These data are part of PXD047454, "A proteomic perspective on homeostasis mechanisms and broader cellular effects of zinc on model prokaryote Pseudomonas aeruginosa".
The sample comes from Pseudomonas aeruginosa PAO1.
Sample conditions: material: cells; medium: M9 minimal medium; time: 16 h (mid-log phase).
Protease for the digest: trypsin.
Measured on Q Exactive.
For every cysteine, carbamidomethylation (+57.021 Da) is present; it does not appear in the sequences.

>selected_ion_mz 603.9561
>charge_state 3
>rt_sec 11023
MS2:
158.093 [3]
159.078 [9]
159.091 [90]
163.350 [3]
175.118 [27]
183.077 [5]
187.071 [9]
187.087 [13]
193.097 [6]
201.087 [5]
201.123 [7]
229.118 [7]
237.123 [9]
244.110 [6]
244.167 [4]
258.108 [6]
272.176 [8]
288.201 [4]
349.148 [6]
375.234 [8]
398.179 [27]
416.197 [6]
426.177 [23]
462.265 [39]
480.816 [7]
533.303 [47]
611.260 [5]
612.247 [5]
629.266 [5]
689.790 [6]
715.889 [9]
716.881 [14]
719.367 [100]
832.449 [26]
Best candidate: EAGWQGYWIDAASSLR (very strong, 99%)
Mods: none | Monoisotopic mass: 1808.8482 Da | Explained intensity: 78% | Backbone bonds with an ion: 10 of 15 | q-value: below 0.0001 | Species: Pseudomonas aeruginosa | Residues whose order the peaks leave open: E1-A2, W4-G6, Y7-W8, D10-A11
Interpreted peaks: 175.118 = y(1) | 288.201 = y(2) | 375.234 = y(3) | 462.265 = y(4) | 533.303 = y(5) | 719.367 = y(7) | 832.449 = y(8) | 201.087 = b(2) | 258.108 = b(3) | 629.266 = b(6) | 158.093 = y(1)-NH3 | 183.077 = b(2)-H2O | 426.177 = b(4)-H2O | 611.260 = b(6)-H2O | 159.078 = internal AS | 187.071 = internal DA | 201.123 = internal SL | 229.118 = internal ID | 349.148 = internal QGY | 159.091 = immonium W